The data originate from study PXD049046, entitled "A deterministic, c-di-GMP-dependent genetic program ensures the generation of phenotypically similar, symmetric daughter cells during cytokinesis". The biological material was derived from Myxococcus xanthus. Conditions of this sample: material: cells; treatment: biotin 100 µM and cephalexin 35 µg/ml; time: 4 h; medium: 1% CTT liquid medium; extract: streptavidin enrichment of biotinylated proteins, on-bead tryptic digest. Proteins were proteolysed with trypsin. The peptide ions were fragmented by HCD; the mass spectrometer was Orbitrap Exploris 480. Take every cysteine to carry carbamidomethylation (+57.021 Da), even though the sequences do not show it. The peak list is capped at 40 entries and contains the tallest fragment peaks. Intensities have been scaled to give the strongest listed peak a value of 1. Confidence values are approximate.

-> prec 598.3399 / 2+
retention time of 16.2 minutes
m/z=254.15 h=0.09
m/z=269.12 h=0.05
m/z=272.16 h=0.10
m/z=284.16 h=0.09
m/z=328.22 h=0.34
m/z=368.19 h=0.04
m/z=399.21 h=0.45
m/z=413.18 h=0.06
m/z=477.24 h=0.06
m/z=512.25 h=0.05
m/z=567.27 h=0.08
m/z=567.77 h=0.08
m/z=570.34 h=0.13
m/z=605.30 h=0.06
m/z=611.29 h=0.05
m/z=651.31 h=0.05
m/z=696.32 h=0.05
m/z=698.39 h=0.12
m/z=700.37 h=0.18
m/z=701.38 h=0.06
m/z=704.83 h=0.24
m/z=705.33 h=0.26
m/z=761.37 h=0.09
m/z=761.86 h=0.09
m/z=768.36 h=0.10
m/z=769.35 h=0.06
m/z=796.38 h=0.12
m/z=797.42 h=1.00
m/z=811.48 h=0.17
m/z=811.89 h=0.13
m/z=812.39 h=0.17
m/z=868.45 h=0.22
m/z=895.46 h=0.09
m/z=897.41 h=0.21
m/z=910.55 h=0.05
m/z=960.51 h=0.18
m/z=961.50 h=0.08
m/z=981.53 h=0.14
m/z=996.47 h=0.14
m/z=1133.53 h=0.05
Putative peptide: TLLAPPGEQAAK
Reliability: probable, 90%
Alternative assignments: none
Chemical formula: C53H90N14O17
Intensity explained: 47%
From protein: WD domain G-beta repeat protein (MXAN_1658, Q1DBR3)
Precursor neutral mass: 1194.665 Da
Peaks accounted for: 272.16: y3-NH3, 328.22: b3, 399.21: y8^2+, 700.37: y7, 797.42: y8, 868.45: y9, 960.51: b10-H2O, 961.50: b10-NH3, 981.53: y10
Probable co-eluting peptide: GITISTSHVEYQTSNR/3 at m/z 598.30, with 477.24: y4, 605.30: y5, 768.36: y6, 897.41: y7, 996.47: y8, 1133.53: y9